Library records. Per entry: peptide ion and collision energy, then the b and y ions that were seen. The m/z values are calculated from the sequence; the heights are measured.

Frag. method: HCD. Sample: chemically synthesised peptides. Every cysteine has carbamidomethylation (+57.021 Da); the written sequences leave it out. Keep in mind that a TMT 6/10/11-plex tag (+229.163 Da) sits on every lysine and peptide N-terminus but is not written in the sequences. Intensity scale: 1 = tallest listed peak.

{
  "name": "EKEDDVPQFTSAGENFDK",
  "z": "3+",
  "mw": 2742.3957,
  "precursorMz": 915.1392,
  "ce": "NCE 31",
  "Mz": [376.2757,480.7737,491.3027,538.2872,587.8214,636.3478,638.3711,672.8353,700.3771,752.4140,773.9113,785.3910,824.4351,867.9512,881.4566,903.4697,931.9805,938.4781,996.5018,1009.5152,1053.5232,1075.5671,1096.5472,1174.6356,1184.5709,1197.5948,1344.6633,1569.7747,1668.8430],
  "I": [0.320,0.300,0.200,1.000,0.510,0.180,0.070,0.040,0.710,0.230,0.450,0.490,0.450,0.210,0.050,0.350,0.120,0.480,0.140,0.250,0.040,0.320,0.370,0.600,0.110,0.290,0.210,0.150,0.130],
  "label": ["y1","b4++","y2","b5++","b6++","b7++","y3","y10++","b8++","y4","b9++","y12++","b10++","b11++","y5","b12++","b13++","y6","b14++","y7","b15++","b5","y8","b6","b17++","y9","y10","y12","y13"]
}

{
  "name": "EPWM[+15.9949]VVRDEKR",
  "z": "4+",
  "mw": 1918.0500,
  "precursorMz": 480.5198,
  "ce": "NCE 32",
  "Mz": [175.1190,266.6920,331.2133,344.5435,359.2128,377.5663,388.7268,456.2656,466.7774,516.3116,520.9554,565.8458,582.3201,629.8262,639.3635,642.3448,694.3475,780.9296,789.3802,888.4487],
  "I": [0.200,1.000,0.980,0.020,0.340,0.050,0.060,0.170,0.010,0.050,0.230,0.070,0.160,0.390,0.030,0.200,0.260,0.030,0.040,0.010],
  "label": ["y1","y2++","y3++","y6+++","b1","y7+++","y4++","b2","y5++","y6++","y10+++","y7++","b10+++","b8++","y8++","b3","b9++","y10++","b4","b5"]
}

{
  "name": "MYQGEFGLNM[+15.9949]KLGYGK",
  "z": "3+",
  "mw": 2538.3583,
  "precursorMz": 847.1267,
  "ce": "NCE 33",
  "Mz": [361.2107,376.2757,433.2972,524.2740,562.3656,596.3605,635.8833,652.3326,653.3820,692.9048,709.3541,749.4468,766.4661,777.9575,838.3967,851.4918,887.4570,943.9991,944.5238,972.5098,985.4651,1008.5530,1042.4866,1090.0847,1155.5706,1269.6135],
  "I": [0.880,0.280,0.520,0.520,0.370,0.310,0.100,0.470,1.000,0.120,0.110,0.050,0.510,0.140,0.520,0.190,0.180,0.190,0.320,0.080,0.170,0.150,0.200,0.170,0.180,0.070],
  "label": ["b1","y1","y2","b2","y6++","y3","y7++","b3","y4","y8++","b4","y9++","y5","y10++","b5","y11++","b11++","b12++","y13++","b13++","b6","y14++","b7","y15++","b8","b9"]
}

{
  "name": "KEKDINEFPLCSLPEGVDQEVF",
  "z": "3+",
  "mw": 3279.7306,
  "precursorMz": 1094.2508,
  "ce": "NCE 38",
  "Mz": [166.0863,265.1547,537.3679,587.4281,594.8814,651.4235,708.4449,716.4707,772.9662,846.5004,895.0268,951.5688,1019.4680,1031.5841,1073.7286,1075.1001,1131.6422,1188.7555,1301.8396,1415.8826,1544.9252,1691.9935],
  "I": [0.150,0.070,0.050,0.100,0.780,0.090,0.270,0.070,0.900,1.000,0.190,0.250,0.030,0.130,0.020,0.150,0.060,0.110,0.020,0.030,0.050,0.030],
  "label": ["y1","y2","b3++","b1","b4++","b5++","b6++","b2","b7++","b8++","b9++","b10++","y9","b11++","b3","b12++","b13++","b4","b5","b6","b7","b8"]
}

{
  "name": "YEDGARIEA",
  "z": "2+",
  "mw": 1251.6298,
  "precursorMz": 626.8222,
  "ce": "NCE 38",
  "Mz": [219.0975,332.1816,393.2336,461.2350,488.2827,517.7770,522.2761,559.3198,582.2983,616.3413,637.3031,694.3245,731.3682,765.3616,860.4108],
  "I": [0.040,0.030,0.170,0.510,0.030,0.060,0.170,0.020,0.290,1.000,0.670,0.180,0.100,0.130,0.110],
  "label": ["y2","y3","b1","b6++","y4","b7++","b2","y5","b8++","y6","b3","b4","y7","b5","y8"]
}

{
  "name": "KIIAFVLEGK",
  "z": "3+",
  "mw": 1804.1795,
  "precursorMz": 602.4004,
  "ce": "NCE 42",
  "Mz": [294.2177,350.7597,376.2757,407.3018,433.2972,442.8203,516.3545,562.3398,565.8887,587.4281,622.4308,675.4238,686.9520,700.5121,774.4922,813.5963,884.6334,921.5607,992.5978,1031.7018,1105.6819,1130.7701,1218.7659],
  "I": [0.230,0.460,0.150,0.680,0.590,1.000,0.750,0.470,0.310,0.130,0.060,0.460,0.030,0.100,0.130,0.080,0.140,0.090,0.090,0.110,0.040,0.040,0.020],
  "label": ["b1++","b2++","y1","b3++","y2","b4++","b5++","y3","b6++","b1","b7++","y4","b8++","b2","y5","b3","b4","y6","y7","b5","y8","b6","y9"]
}

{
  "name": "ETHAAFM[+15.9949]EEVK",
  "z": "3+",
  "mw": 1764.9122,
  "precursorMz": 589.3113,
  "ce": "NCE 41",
  "Mz": [299.1633,334.6819,359.2128,370.2004,376.2757,443.7346,460.2605,475.3441,517.2524,597.3194,604.3867,668.3565,733.4293,739.3936,880.4647,886.4620],
  "I": [1.000,0.640,0.130,0.460,0.440,0.060,0.290,0.320,0.030,0.310,0.190,0.180,0.180,0.120,0.010,0.020],
  "label": ["b3++","b4++","b1","b5++","y1","b6++","b2","y2","b7++","b3","y3","b4","y4","b5","y5","b6"]
}

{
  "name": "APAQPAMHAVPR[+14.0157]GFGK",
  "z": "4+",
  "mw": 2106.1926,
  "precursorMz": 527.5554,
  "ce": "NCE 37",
  "Mz": [301.2073,376.2757,398.2601,404.5785,433.2972,448.2587,452.7820,469.2972,471.9377,502.3161,504.2887,517.2762,537.8347,552.7947,597.3558,602.3289,603.0048,606.3641,637.3871,671.8844,694.4086,707.4030,755.9293,765.4457,855.4772,896.4861,904.5566,1074.6621],
  "I": [0.490,0.020,0.050,0.350,0.070,0.060,0.150,0.750,0.040,0.280,0.230,0.050,1.000,0.030,0.950,0.020,0.020,0.950,0.100,0.520,0.020,0.260,0.650,0.140,0.010,0.100,0.030,0.010],
  "label": ["b1","y1","b2","y9+++","y2","y10+++","y6++","b3","y11+++","y7++","y12+++","b8++","y8++","b9++","b4","b10++","y15+++","y9++","y4","y10++","b5","y11++","y12++","b6","y14++","b7","y6","y8"]
}

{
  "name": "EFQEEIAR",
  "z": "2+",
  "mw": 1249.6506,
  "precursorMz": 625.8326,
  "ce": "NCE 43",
  "Mz": [175.1190,246.1561,359.2128,359.2401,488.2827,506.2812,634.3398,745.3839,763.3824,892.4250,1005.5090],
  "I": [1.000,0.140,0.370,0.130,0.260,0.360,0.440,0.070,0.500,0.710,0.060],
  "label": ["y1","y2","b1","y3","y4","b2","b3","y6","b4","b5","b6"]
}

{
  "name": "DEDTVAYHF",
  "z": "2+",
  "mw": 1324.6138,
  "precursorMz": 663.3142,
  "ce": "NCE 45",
  "Mz": [303.1452,345.1971,474.2397,589.2667,690.3144,789.3828,860.4199],
  "I": [0.340,0.250,0.170,1.000,0.950,0.550,0.330],
  "label": ["y2","b1","b2","b3","b4","b5","b6"]
}

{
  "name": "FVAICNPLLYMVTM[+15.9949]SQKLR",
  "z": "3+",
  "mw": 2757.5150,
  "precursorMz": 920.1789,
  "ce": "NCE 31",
  "Mz": [175.1190,377.2386,476.3070,547.3442,660.4282,820.4589,913.0175,934.5018,1050.0543,1106.5963,1142.1149,1144.6387,1191.6490,1501.8068],
  "I": [0.200,0.400,0.200,0.400,0.400,0.200,0.200,1.000,0.200,0.200,0.400,0.400,0.200,0.200],
  "label": ["y1","b1","b2","b3","b4","b5","y13++","b6","y15++","y16++","y17++","b8","y18++","y10"]
}

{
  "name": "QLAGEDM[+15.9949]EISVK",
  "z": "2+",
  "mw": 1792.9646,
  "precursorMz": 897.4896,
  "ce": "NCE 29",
  "Mz": [358.2288,376.2757,471.3128,475.3441,542.3500,562.3762,599.3714,675.4603,718.8788,728.4140,804.5028,843.4410,951.5382,1066.5652,1119.5189,1195.6078,1232.6030,1252.6293,1319.6350,1323.6664,1418.7035,1436.7504],
  "I": [0.630,0.800,0.580,0.210,0.610,0.580,0.140,0.270,0.070,0.350,0.100,1.000,0.350,0.180,0.220,0.040,0.190,0.310,0.120,0.280,0.200,0.230],
  "label": ["b1","y1","b2","y2","b3","y3","b4","y4","y11++","b5","y5","b6","y6","y7","b8","y8","b9","y9","b10","y10","b11","y11"]
}